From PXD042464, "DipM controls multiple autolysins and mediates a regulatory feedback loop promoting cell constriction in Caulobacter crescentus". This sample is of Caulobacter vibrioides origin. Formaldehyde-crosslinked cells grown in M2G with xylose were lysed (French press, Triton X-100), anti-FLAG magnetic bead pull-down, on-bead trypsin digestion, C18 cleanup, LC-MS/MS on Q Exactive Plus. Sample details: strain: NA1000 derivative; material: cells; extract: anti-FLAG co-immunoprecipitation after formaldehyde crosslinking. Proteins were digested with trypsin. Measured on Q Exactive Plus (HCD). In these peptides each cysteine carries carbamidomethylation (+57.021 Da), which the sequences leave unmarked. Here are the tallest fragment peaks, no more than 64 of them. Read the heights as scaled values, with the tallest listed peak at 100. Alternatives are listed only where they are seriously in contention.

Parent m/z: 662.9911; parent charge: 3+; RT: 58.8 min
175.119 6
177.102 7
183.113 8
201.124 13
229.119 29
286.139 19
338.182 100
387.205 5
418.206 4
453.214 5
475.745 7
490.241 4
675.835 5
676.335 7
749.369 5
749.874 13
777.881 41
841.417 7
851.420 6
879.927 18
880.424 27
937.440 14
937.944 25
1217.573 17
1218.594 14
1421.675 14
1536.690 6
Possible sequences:
1) LDGFGFIEAVRVDDDYR | secure, 99%
Chemical formula: C89H131N23O29; Error: +1.6 ppm; Backbone bonds with an ion: 9 of 16; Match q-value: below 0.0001; Protein match: Chemotaxis receiver domain protein cheYI (cheYI, A0A0H3C4N9); Organism: Caulobacter vibrioides; Observed mass: 1985.951 Da
Peaks accounted for: 175.119 [y1] | 201.124 [a2] | 229.119 [b2] | 286.139 [b3] | 338.182 [y2] | 453.214 [y3] | 675.835 [y11++] | 676.335 [y11++ M+1] | 749.369 [y12++] | 777.881 [y13++] | 851.420 [y14++] | 879.927 [y15++] | 880.424 [y15++ M+1] | 937.440 [y16++] | 937.944 [y16++ M+1]